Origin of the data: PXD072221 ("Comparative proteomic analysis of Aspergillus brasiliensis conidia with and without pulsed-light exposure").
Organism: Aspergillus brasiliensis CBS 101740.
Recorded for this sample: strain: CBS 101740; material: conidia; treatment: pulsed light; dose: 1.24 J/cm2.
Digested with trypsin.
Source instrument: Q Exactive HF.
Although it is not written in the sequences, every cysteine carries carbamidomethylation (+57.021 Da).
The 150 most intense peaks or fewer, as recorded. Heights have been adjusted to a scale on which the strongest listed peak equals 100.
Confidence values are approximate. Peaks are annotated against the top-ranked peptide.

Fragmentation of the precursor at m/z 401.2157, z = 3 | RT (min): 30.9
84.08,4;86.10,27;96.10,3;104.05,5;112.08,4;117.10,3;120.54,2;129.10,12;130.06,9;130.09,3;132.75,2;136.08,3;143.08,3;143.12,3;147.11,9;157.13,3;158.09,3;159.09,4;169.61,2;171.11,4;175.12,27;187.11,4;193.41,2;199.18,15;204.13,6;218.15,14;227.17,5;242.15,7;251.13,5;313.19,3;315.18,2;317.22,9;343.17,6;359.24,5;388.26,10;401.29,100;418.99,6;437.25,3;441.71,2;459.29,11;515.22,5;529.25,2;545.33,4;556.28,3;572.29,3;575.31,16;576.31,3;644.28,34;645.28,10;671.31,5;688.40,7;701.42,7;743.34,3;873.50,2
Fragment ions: 147.11 is y1 | 218.15 is y2 | 317.22 is y3 | 388.26 is y4 | 459.29 is y5 | 343.17 is b3 | 529.25 is b4 | 644.28 is b5 | 743.34 is b6 | 129.10 is y1-H2O | 130.09 is y1-NH3 | 315.18 is a3 | 242.15 is VAA internal | 313.19 is AAVA internal | 84.08 is immonium K-NH3 | 159.09 is immonium W | 645.28 is b5 isotope
Sequences that fit:
1. RGEWDVAAVAK	0.99
PTMs: none
Elemental formula: C53H84N16O16
Monoisotopic mass: 1200.6251 Da
Mass error: +0.1 ppm
Intensity explained: 32%
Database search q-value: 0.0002
Protein's organism: Aspergillus brasiliensis
Neutral mass: 1200.625 Da